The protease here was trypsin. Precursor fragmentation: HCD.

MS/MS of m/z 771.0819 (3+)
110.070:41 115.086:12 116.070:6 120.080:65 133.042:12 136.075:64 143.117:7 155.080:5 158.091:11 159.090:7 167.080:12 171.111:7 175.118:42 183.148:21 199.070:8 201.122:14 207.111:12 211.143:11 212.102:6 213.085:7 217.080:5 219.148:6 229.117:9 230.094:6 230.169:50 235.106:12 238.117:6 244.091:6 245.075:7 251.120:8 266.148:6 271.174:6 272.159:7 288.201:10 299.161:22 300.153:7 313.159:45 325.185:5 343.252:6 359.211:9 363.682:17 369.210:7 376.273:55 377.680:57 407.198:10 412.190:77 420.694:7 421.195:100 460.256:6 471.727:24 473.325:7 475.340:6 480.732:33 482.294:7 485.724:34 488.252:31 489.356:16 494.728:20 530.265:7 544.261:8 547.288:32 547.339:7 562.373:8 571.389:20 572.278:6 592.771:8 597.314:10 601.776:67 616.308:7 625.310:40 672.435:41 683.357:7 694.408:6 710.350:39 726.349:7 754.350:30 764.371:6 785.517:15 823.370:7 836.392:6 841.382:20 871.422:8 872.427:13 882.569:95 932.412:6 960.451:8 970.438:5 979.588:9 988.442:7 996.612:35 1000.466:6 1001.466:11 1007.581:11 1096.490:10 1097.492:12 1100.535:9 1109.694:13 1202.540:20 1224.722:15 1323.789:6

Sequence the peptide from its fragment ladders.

Charge 3+ and m/z 771.0819 put the neutral mass of the precursor at 2310.224 Da.

y series, C-terminal end first, starting from the mass of water plus a proton (19.018):
y1 175.118: +156.100 = R
y2 288.201: +113.083 = L/I
y ion 571.389: +283.188 = a stretch of undetermined residues
y ion 672.435: +101.046 = T
y ion 785.517: +113.082 = L/I
y ion 882.569: +97.052 = P
y ion 996.612: +114.043 = N
y ion 1109.694: +113.082 = L/I
y ion 1224.722: +115.028 = D
y ion 1323.789: +99.067 = V
From the last y ion up to MH+: 987.44 = a stretch of undetermined residues

Stepping through the b ions from the N-terminus, beginning from a proton (1.007):
b1 359.211: +358.204 = E with the terminal +229.16
b2 488.252: +129.041 = E
b3 625.310: +137.058 = H
b4 754.350: +129.040 = E
b5 841.382: +87.032 = S
b6 988.442: +147.060 = F
b8 1202.540: +214.098 = maybe D + V; order not shown

Partial sequence: (tmt)-EEHESFVDLNPLT[gap 283.188]LR. Leu and Ile weigh the same, so both are written L.

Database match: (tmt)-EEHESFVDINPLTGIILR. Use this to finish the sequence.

283.188 = GII (calculated 283.190)
Its calculated mass is 2310.242 Da, and the precursor gives 2310.224.

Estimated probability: 0.99
Peak identities:
H immonium 110.070
F immonium 120.080
int. GI-CO 143.117
y1-NH3 158.091
int. GI 171.111
y1 175.118
int. PL-CO 183.148
int. ES-H2O 199.070
int. DI-CO 201.122
int. SF-CO 207.111
int. PL 211.143
int. NP 212.102
int. ES 217.080
int. DI 229.117
cleaved tag 230.169
int. SF 235.106
y2-NH3 271.174
int. LTG 272.159
y2 288.201
b3^2 313.159
int. INP 325.185
b1 359.211
int. PLTG 369.210
b4^2 377.680
b5-H2O^2 412.190
b5^2 421.195
a2 460.256
int. PLTGI 482.294
b6-H2O^2 485.724
b2 488.252
b6^2 494.728
b7^2 544.261
y5 571.389
b8-H2O^2 592.771
a3 597.314
b8^2 601.776
b3 625.310
y6 672.435
b4 754.350
y7 785.517
b5-H2O 823.370
b5 841.382
y8 882.569
a6 960.451
b6-H2O 970.438
y9-NH3 979.588
b6 988.442
y9 996.612
y10 1109.694
b8 1202.540
y11 1224.722
y12 1323.789
Further peaks fit a co-eluting peptide: (tmt)-STEYPC(cam)AGLVEGLEYSFR [z=3] - b3 547.288, y4 572.278, b4 710.350, y7 871.422, y8 1000.466